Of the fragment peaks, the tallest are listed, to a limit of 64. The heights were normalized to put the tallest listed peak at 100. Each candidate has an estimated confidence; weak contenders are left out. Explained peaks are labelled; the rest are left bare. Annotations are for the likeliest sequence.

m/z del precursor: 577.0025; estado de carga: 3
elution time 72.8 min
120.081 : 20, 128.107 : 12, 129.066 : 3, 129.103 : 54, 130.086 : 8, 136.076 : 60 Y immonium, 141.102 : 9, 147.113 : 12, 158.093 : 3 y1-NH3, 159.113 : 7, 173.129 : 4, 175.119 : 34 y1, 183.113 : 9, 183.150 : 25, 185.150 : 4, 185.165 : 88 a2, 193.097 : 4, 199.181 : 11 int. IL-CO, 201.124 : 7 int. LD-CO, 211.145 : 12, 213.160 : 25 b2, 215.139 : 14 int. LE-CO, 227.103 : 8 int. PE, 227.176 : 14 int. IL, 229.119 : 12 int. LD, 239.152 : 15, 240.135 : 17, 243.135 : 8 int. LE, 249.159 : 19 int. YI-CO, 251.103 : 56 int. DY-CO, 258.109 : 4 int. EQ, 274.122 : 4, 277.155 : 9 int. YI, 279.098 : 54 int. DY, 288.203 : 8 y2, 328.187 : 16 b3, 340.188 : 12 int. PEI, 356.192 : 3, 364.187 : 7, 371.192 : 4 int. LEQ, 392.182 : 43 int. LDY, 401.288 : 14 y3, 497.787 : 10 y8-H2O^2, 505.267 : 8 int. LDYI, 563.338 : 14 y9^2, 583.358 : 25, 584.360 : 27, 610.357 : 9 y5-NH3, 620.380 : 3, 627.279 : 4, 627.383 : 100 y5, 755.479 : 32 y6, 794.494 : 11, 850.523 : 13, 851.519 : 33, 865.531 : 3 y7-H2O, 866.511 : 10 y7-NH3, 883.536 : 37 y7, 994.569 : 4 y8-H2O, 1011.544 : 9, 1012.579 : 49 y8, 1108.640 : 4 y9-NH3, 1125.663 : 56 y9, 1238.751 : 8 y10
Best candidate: VLDYILEQKPEIIR, probability 99%
PTMs: none
Molecular formula: C80H133N19O23
Intensity explained: 71%
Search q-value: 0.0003
Organism: Treponema denticola
Neutral mass: 1727.986 Da
Order not fixed by the main ion series: V1-L2, P10-E11

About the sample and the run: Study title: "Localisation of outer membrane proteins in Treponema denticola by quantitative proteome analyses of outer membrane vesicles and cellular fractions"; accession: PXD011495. The biological source of the sample is Treponema denticola ATCC 35405. Recorded for this sample: strain: ATCC 35405. Proteins were subjected to digestion with trypsin. For these measurements the instrument was Q Exactive and fragmentation was done by HCD.